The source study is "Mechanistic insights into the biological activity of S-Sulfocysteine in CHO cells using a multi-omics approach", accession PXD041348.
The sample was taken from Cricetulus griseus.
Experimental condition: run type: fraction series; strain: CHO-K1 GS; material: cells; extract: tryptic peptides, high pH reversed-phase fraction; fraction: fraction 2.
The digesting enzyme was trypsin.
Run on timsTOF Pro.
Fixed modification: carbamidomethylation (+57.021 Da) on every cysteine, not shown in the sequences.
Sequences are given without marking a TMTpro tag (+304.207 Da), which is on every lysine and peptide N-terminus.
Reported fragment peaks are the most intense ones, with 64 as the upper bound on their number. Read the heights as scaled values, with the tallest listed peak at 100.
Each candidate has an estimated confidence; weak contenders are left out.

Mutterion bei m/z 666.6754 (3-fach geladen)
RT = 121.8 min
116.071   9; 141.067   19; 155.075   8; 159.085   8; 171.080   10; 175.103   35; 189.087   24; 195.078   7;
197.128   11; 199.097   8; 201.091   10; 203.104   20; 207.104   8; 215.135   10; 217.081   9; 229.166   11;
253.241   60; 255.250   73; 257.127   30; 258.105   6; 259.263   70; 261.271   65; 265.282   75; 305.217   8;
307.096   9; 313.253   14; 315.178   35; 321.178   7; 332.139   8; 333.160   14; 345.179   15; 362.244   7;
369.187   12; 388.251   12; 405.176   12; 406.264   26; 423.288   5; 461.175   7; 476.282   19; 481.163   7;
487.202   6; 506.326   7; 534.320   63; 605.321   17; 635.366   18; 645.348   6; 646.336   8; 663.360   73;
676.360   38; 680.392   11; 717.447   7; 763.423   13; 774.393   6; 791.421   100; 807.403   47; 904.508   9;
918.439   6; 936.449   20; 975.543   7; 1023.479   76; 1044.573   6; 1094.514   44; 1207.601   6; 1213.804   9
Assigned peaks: 476.282: y4+, 605.321: y5+, 676.360: y6+, 807.403: y7+, 936.449: y8+, 1023.479: y9+, 1094.514: y10+, 1207.601: y11+, 406.264: b1+, 534.320: b2+, 663.360: b3+, 791.421: b4+, 904.508: b5+, 975.543: b6+, 918.439: y8-H2O+, 645.348: b3-H2O+, 646.336: b3-NH3+, 774.393: b4-NH3+, 1044.573: b7-H2O+, 506.326: a2+, 635.366: a3+, 763.423: a4+, 189.087: TS internal, 217.081: SE internal, 305.217: intact tag
Rank 1: TQEQLASEMAELTSR
Chance of being right: 99%
Elemental formula: C76[13C]7H141N21[15N]2O31S
Theoretical neutral mass: 1997.0060 Da
Mass error: -0.8 ppm
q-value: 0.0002
Observed mass: 1997.004 Da
Order taken from the database: L12-R15